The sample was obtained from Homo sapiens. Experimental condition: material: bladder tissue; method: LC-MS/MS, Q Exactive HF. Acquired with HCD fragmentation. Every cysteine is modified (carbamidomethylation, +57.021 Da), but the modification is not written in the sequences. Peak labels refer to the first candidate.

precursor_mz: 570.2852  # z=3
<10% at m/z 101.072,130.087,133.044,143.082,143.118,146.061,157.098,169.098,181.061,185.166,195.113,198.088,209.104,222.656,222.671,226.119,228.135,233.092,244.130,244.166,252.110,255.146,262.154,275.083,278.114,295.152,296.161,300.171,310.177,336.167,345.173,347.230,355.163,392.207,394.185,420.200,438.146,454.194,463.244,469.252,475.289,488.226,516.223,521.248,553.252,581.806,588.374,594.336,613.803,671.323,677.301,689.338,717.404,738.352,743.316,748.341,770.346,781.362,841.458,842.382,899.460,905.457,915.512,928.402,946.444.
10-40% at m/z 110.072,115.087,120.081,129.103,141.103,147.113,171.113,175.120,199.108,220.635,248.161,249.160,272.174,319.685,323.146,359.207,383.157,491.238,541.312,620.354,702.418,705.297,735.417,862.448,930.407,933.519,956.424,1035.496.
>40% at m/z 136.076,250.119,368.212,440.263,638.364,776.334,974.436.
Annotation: {"638.364": "y6", "368.212": "y7++", "440.263": "y4", "776.334": "b9", "974.436": "b11", "735.417": "y7", "956.424": "b11-H2O", "705.297": "b8", "110.072": "imm H", "620.354": "y6-H2O", "933.519": "y9", "323.146": "internal AGGH", "359.207": "y7-H2O++", "541.312": "y5", "220.635": "y4++", "491.238": "internal PAGGHA", "175.120": "y1", "199.108": "internal PT", "383.157": "b4", "141.103": "internal PA-CO", "319.685": "y6++", "272.174": "y2", "171.113": "internal PT-CO", "717.404": "y7-H2O", "915.512": "y9-H2O", "252.110": "internal GGH", "946.444": "a11", "677.301": "a8", "748.341": "a9", "262.154": "y5-H2O++", "355.163": "a4", "169.098": "internal PA", "255.146": "y2-NH3", "420.200": "internal PAGGH", "101.072": "imm Q", "226.119": "internal PAG", "454.194": "b5", "209.104": "internal HA", "296.161": "internal PTP", "195.113": "internal PP", "181.061": "b2-H2O"}
First choice: (-17.03)-QSSPAGGHAPTPPTPAPR, probability 0.99
Modifications: cyclisation to pyroglutamate on the N-terminus | Elemental formula: C74H113N23O24 | Precursor error: +0.5 ppm | Bond coverage: 10 of 17 | Source protein: Programmed cell death 6-interacting protein (PDCD6IP, Q8WUM4) | Neutral mass: 1707.834 Da | Order not fixed by the main ion series: Q1-P4, G6-H8, P10-T11, P15-A16